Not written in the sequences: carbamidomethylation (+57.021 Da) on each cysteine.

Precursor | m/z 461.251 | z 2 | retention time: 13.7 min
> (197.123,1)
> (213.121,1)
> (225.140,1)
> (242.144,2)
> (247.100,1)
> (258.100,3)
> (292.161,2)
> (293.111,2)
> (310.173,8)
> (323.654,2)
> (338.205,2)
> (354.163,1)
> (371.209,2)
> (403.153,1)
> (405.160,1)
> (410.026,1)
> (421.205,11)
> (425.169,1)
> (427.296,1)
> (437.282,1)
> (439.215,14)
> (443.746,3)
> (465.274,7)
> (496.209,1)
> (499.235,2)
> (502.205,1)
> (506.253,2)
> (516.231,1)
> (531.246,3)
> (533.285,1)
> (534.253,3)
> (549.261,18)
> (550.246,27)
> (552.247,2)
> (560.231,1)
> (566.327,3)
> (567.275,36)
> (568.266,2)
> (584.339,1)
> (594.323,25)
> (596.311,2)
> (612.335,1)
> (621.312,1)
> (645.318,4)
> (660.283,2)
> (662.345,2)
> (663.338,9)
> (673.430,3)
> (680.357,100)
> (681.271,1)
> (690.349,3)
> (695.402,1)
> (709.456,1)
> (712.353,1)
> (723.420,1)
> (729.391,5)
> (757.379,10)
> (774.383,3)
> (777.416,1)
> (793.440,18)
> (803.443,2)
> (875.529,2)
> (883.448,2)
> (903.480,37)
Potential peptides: {"QILQEYK": "99%"}
PTMs: none; Molecular formula: C42H68N10O13; Calculated mass: 920.4967 Da; Intensity explained: 72%; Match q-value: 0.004; Protein match: ATP synthase subunit beta (PDIGIT_LOCUS4140, A0A9W4U8R2); Location: 412-418; Measured neutral mass: 920.487 Da; Cleavage: one end was not made by the enzyme
Peaks accounted for: {"310.173": "y_2", "439.215": "y_3", "567.275": "y_4", "680.357": "y_5", "793.440": "y_6", "242.144": "b_2", "612.335": "b_5", "292.161": "y_2-H2O", "421.205": "y_3-H2O", "549.261": "y_4-H2O", "550.246": "y_4-NH3", "662.345": "y_5-H2O", "663.338": "y_5-NH3", "338.205": "b_3-NH3", "465.274": "b_4-H2O", "594.323": "b_5-H2O", "757.379": "b_6-H2O", "584.339": "a_5", "293.111": "int(EY)", "534.253": "int(LQEY)"}

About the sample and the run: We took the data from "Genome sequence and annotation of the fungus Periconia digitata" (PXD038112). The sample comes from Periconia digitata. Sample conditions: strain: Y3 (CNCM I-4278); material: mycelium. Protein digestion was performed with trypsin. Instrument: timsTOF Pro.